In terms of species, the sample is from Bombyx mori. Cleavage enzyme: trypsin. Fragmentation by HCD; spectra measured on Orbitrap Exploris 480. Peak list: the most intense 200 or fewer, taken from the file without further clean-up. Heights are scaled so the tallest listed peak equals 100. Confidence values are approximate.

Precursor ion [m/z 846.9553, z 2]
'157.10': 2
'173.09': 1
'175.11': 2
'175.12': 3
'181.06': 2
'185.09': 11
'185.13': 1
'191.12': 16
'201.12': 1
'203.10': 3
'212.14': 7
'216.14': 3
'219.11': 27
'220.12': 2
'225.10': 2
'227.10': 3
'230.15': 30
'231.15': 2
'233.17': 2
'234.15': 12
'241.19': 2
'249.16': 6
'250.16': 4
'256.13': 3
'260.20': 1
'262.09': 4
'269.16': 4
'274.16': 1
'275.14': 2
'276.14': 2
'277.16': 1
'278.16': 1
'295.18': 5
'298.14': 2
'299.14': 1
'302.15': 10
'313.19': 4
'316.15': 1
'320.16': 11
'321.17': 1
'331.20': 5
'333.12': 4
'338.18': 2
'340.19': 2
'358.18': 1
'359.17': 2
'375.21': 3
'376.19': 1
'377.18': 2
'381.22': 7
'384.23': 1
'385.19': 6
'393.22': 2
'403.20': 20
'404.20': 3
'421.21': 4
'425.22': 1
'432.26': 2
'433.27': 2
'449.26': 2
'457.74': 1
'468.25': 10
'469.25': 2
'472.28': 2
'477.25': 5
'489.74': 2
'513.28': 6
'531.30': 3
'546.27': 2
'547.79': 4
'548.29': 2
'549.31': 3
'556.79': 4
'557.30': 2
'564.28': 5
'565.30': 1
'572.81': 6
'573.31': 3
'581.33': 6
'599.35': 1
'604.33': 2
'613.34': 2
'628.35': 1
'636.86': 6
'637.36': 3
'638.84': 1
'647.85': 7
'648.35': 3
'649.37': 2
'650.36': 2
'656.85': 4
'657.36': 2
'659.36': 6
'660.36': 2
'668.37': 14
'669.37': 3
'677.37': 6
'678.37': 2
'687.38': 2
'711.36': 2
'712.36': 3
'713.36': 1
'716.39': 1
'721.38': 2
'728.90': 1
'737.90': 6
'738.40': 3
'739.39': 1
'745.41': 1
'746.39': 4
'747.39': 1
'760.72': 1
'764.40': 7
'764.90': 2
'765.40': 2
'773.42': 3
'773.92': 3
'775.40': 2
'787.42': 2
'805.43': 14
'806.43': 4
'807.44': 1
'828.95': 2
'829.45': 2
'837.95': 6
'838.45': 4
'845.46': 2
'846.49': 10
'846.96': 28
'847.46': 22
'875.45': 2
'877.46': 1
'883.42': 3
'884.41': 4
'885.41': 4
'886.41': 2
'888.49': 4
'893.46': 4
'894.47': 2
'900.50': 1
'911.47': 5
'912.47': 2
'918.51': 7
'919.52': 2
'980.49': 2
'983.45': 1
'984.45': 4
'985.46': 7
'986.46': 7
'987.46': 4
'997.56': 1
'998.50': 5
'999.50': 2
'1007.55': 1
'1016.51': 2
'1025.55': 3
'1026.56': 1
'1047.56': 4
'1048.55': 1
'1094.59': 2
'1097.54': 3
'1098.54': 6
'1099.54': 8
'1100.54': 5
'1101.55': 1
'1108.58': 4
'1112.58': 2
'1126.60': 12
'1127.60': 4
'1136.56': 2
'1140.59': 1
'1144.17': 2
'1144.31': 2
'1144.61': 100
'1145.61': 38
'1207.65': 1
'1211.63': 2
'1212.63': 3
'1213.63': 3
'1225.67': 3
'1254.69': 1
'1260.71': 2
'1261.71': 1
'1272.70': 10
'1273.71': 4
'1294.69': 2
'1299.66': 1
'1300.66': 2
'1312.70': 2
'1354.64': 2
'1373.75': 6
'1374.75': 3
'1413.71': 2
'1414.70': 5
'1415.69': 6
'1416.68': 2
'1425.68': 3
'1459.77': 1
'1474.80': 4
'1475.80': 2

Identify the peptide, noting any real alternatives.
FATTKPEIHSLSFSK
ID confidence: 0.99
Close rivals: none

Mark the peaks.
int AT 173.09, int TT-28 175.11, int TT-18 185.09, a2 191.12, int SL 201.12, int TT 203.10, int TK-18 212.14, y2-18 216.14, b2 219.11, b2+i 220.12, int HS 225.10, int PE 227.10, int TK 230.15, int TK+i 231.15, y2 234.15, b3-18 302.15, int TTK-18 313.19, b3 320.16, b3+i 321.17, int TTK 331.20, int IHS 338.18, int PEI 340.19, y3 381.22, a4 393.22, b4-18 403.20, b4-18+i 404.20, b4 421.21, int HSLS 425.22, y4 468.25, y4+i 469.25, int PEIH 477.25, b9^2 513.28, b5-18 531.30, b10-18^2 547.79, b10-18^2+i 548.29, b5 549.31, b10^2 556.79, b10^2+i 557.30, int PEIHS 564.28, y10^2 572.81, y10^2+i 573.31, y5 581.33, b11-18^2 604.33, b11^2 613.34, b6-18 628.35, y11^2 636.86, y11^2+i 637.36, b12-18^2 647.85, b12-18^2+i 648.35, y6-18 650.36, b12^2 656.85, b12^2+i 657.36, y6 668.37, y6+i 669.37, int PEIHSL 677.37, int PEIHSL+i 678.37, y12^2 687.38, b13-18^2 721.38, y13-18^2 728.90, y13^2 737.90, y13^2+i 738.40, y14^2 773.42, b7 775.40, y7-18 787.42, y7 805.43, y7+i 806.43, y7+2i 807.44, precursor-18^2 837.95, precursor-18^2+i 838.45, precursor^2 846.96, precursor^2+i 847.46, b8 888.49, y8-18 900.50, y8 918.51, y8+i 919.52, b9-18 1007.55, b9 1025.55, b9+i 1026.56, y9 1047.56, y9+i 1048.55, b10 1112.58, y10-18 1126.60, y10-18+i 1127.60, y10 1144.61, y10+i 1145.61, b11-18 1207.65, b11 1225.67, y11-18 1254.69, y11 1272.70, y11+i 1273.71, b12-18 1294.69, b12 1312.70, y12 1373.75, y12+i 1374.75, b13 1459.77, y13 1474.80, y13+i 1475.80

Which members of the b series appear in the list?
b2, b3, b4, b5, b7, b8, b9, b10, b11, b12 and b13.

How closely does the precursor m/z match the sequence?
That is an error of +4.6 ppm, since the calculated m/z is 846.9514.

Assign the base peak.
The ion observed at m/z 1144.61 is y10. It represents the last 10 residues (PEIHSLSFSK), charge 1+.